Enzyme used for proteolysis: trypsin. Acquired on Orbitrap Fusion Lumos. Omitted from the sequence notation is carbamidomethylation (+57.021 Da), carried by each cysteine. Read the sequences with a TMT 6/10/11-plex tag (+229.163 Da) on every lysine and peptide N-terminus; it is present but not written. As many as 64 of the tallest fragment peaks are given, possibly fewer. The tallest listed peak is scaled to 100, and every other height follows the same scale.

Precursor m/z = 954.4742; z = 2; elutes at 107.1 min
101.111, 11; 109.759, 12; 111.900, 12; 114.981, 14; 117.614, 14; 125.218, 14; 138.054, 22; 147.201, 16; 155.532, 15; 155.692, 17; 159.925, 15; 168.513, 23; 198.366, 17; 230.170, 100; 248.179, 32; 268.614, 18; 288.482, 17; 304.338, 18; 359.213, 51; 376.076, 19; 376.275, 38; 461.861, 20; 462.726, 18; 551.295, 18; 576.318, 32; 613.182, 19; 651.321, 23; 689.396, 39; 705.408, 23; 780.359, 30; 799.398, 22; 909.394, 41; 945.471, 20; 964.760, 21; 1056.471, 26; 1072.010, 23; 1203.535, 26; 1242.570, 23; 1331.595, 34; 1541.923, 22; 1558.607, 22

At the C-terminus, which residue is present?
Lysine, written K.

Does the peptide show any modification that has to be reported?
Nope.

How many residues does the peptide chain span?
Number of residues: 11.

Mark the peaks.
230.170 is cleaved tag; 359.213 is b1; 909.394 is b5; 376.275 is y1; 1331.595 is b8; 780.359 is b4; 1056.471 is b6; 1203.535 is b7; 651.321 is b3; 705.408 is y4; 945.471 is prec-H2O++

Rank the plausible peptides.
EYEEEFFQNSK, confident, 99%

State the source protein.
Dynamin-like GTPase OPA1, mitochondrial (OPA1, A0ABI7ZJL2), residues 572 to 582.

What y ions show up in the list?
y1 and y4.